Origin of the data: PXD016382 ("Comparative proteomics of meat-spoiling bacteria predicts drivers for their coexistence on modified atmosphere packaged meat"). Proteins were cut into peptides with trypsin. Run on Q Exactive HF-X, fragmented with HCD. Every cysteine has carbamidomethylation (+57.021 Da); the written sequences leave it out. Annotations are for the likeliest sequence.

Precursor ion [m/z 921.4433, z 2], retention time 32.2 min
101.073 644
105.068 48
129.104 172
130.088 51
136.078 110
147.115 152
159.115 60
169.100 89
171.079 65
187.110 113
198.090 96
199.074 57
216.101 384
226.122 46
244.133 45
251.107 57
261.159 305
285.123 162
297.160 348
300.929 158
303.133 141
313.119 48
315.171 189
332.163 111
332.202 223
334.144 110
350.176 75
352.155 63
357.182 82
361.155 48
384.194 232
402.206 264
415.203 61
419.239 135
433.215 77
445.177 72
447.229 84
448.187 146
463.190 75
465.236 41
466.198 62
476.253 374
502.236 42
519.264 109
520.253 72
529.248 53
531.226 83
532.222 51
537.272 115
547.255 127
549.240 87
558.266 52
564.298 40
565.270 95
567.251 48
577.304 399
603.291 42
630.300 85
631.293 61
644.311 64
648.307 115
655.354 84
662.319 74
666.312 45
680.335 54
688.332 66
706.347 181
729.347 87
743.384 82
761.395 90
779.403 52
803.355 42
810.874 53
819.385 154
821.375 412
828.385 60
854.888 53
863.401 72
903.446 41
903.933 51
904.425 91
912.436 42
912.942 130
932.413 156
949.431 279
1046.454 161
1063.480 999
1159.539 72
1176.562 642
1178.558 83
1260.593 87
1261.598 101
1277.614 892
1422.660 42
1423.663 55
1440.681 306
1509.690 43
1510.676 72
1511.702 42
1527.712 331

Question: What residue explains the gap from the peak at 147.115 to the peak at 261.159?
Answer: Gap of 114.044 observed, consistent with residue mass 114.043 for asparagine (N).

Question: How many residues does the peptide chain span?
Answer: The peptide is 17 residues long.

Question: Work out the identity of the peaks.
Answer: 101.073 = imm(Q) | 129.104 = y1-H2O | 130.088 = y1-NH3 | 136.078 = imm(Y) | 147.115 = y1 | 159.115 = a2 | 169.100 = b2-H2O | 187.110 = b2 | 198.090 = internal-SQ-H2O | 216.101 = internal-SQ | 244.133 = y2-NH3 | 251.107 = internal-SY | 261.159 = y2 | 285.123 = internal-SQS-H2O | 297.160 = b3-H2O | 303.133 = internal-SQS | 315.171 = b3 | 334.144 = internal-SYT-H2O | 352.155 = internal-SYT | 384.194 = b4-H2O | 402.206 = b4 | 466.198 = internal-SQSY | 476.253 = y5 | 537.272 = a5 | 547.255 = b5-H2O | 565.270 = b5 | 577.304 = y6 | 630.300 = y12-H2O++ | 648.307 = b6-H2O | 666.312 = b6 | 688.332 = y7-H2O | 706.347 = y7 | 761.395 = b7-H2O | 779.403 = b7 | 819.385 = y15-H2O++ | 821.375 = y8 | 828.385 = y15++ | 863.401 = y16-NH3++ | 912.436 = precursor-H2O++ | 932.413 = y9-NH3 | 949.431 = y9 | 1046.454 = y10-NH3 | 1063.480 = y10 | 1159.539 = y11-NH3 | 1176.562 = y11 | 1260.593 = y12-NH3 | 1261.598 = y12-NH3 M+1 | 1277.614 = y12 | 1422.660 = y13-H2O | 1423.663 = b13 | 1440.681 = y13 | 1509.690 = y14-H2O | 1510.676 = b14 | 1527.712 = y14

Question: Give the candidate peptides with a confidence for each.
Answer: {"VSQSYTLNQDETGSANK": "99%"}

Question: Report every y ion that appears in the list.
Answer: y1, y2, y5, y6, y7, y8, y9, y10, y11, y12, y13, y14 and y15.

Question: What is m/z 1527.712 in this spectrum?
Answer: The ion observed at m/z 1527.712 is y14. It represents the last 14 residues (SYTLNQDETGSANK), charge 1+.

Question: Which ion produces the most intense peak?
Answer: m/z 1063.480 is due to y10, that is, the last 10 residues (NQDETGSANK), charge 1+.

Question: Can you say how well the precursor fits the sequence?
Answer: The calculated value is m/z 921.4292, and the resulting error is +15.3 ppm.